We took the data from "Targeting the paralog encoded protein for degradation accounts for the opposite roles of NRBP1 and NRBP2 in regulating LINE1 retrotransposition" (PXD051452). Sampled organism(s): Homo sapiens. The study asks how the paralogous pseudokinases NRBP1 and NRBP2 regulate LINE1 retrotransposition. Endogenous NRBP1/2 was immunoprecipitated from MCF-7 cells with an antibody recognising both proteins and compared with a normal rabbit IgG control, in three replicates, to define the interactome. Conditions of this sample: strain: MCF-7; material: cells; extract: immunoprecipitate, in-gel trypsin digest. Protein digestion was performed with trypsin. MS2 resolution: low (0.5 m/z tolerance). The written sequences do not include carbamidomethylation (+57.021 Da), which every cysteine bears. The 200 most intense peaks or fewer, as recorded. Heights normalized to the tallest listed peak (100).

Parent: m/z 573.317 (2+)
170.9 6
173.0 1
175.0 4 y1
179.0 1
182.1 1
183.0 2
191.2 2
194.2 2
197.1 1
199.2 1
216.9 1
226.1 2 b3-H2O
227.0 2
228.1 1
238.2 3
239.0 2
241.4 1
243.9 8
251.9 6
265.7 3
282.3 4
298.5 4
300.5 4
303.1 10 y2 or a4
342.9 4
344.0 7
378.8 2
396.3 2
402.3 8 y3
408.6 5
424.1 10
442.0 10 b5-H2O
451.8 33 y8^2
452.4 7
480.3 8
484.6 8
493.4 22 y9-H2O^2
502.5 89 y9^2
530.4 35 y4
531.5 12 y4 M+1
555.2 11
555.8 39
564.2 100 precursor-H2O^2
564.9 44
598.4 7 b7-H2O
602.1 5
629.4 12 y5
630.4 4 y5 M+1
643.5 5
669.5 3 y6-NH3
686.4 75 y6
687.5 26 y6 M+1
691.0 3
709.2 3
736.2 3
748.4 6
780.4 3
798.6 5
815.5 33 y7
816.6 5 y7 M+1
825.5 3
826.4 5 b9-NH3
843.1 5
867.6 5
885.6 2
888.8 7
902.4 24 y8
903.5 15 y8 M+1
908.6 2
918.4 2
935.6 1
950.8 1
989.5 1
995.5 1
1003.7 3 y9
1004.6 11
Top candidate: AATSEGVQVKR
Estimated confidence: confident
Alternative assignments: n/a
Mods: none; Chemical formula: C47H84N16O17; Calculated mass: 1144.6200 Da; Bonds covered: 8 of 10; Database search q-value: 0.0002; From protein: Methyl-CpG-binding protein 2 (MECP2, P51608); Location: 201-211; Organism: Homo sapiens; Observed mass: 1144.619 Da; Stretches of unproven order: V9-K10